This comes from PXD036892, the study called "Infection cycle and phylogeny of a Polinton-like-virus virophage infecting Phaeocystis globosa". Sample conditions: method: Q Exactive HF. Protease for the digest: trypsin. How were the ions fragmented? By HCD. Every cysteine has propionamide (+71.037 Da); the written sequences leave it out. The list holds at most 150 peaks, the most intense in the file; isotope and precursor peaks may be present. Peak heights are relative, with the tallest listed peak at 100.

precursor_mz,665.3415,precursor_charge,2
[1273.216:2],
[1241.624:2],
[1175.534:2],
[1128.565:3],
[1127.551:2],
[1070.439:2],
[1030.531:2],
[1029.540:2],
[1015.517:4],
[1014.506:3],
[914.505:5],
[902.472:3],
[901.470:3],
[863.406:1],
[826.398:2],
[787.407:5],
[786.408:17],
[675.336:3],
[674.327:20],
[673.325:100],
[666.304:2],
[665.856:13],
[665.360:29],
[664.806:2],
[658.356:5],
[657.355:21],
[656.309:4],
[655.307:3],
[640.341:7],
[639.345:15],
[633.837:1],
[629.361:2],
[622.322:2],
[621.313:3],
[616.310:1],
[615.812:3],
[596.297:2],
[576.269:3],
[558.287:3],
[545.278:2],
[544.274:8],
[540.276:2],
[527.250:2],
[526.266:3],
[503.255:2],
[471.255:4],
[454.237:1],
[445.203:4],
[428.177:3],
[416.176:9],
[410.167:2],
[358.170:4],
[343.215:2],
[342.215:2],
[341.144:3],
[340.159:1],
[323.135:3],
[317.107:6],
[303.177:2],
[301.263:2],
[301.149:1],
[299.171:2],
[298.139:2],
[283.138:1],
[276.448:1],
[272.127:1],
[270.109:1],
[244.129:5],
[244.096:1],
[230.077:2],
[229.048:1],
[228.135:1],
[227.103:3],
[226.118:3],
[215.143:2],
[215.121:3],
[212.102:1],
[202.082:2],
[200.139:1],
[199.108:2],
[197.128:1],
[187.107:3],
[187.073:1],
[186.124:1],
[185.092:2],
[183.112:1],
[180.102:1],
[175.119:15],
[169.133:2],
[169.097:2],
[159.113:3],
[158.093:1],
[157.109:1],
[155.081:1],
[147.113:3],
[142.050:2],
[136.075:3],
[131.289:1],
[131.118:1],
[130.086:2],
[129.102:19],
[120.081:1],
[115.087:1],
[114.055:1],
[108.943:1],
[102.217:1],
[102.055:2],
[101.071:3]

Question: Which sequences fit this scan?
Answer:
#1 VSNDKLPGTQDR - secure

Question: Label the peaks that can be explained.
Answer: 101.071 [immonium Q], 155.081 [internal PG], 157.109 [y1-H2O], 158.093 [y1-NH3], 159.113 [a2], 169.097 [b2-H2O], 175.119 [y1], 187.107 [b2], 202.082 [internal SN], 230.077 [internal ND], 244.129 [internal DK], 283.138 [b3-H2O], 301.149 [b3], 317.107 [internal SND], 358.170 [internal NDK], 416.176 [b4], 445.203 [internal SNDK], 471.255 [internal NDKL], 526.266 [b5-H2O], 527.250 [b5-NH3], 544.274 [b5], 545.278 [b5 isotope], 576.269 [y5], 615.812 [y11^2], 616.310 [y11^2 isotope], 629.361 [a6], 639.345 [b6-H2O], 655.307 [y6-H2O], 657.355 [b6], 658.356 [b6 isotope], 673.325 [y6], 674.327 [y6 isotope], 675.336 [y6 2nd isotope], 786.408 [y7], 787.407 [y7 isotope], 914.505 [y8], 1029.540 [y9]

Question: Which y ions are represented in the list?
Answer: y1, y5, y6, y7, y8, y9 and y11.

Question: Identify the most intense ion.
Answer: m/z 673.325 is due to y6, that is, the last 6 residues (PGTQDR), charge 1+.

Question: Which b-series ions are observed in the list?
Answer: b2, b3, b4, b5 and b6.

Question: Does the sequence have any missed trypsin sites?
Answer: 1 (after K5).